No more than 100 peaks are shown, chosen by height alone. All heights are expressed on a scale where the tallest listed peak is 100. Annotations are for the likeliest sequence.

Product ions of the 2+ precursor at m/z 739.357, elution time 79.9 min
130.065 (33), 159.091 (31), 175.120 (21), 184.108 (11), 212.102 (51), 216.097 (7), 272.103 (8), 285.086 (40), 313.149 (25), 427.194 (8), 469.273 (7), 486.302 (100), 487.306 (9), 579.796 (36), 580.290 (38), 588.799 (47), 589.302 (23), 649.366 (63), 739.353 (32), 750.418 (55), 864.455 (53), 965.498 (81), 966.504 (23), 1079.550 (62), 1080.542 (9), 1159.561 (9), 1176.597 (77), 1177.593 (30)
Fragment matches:
175.120 → y1
486.302 → y4
649.366 → y5
750.418 → y6
864.455 → y7
965.498 → y8
1079.550 → y9
1176.597 → y10
588.799 → y10++
469.273 → y4-NH3
1159.561 → y10-NH3
579.796 → y10-H2O++
580.290 → y10-NH3++
739.353 → prec++
184.108 → int(PN-CO)
212.102 → int(PN)
216.097 → int(NT)
313.149 → int(PNT)
427.194 → int(PNTN)
159.091 → Imm-W
487.306 → y4 isotope
589.302 → y10++ isotope
966.504 → y8 isotope
1177.593 → y10 isotope
Proposed peptide: WDPNTNTYPTLR
Estimated confidence: 99%
Modified residues: none
Monoisotopic mass: 1476.6997 Da
Matched intensity: 91%
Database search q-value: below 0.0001
Protein match: Pherophorin domain-containing protein (CHLRE_17g710300v5, A0A2K3CPL3)
Position in protein: 359-370
Neutral mass: 1476.699 Da

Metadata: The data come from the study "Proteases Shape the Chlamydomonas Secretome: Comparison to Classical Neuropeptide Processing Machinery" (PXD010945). The sample was prepared from Chlamydomonas reinhardtii. Soluble mating secretome separated by SDS-PAGE, gel slices in-gel digested with trypsin; nanoUPLC C18 reversed-phase, 3-35% acetonitrile gradient, Orbitrap Fusion DDA; Mascot search. Experimental condition: material: soluble secretome of mating gametes; extract: SDS-PAGE gel slice, tryptic digest. Protease for the digest: trypsin. The data come from Orbitrap Fusion.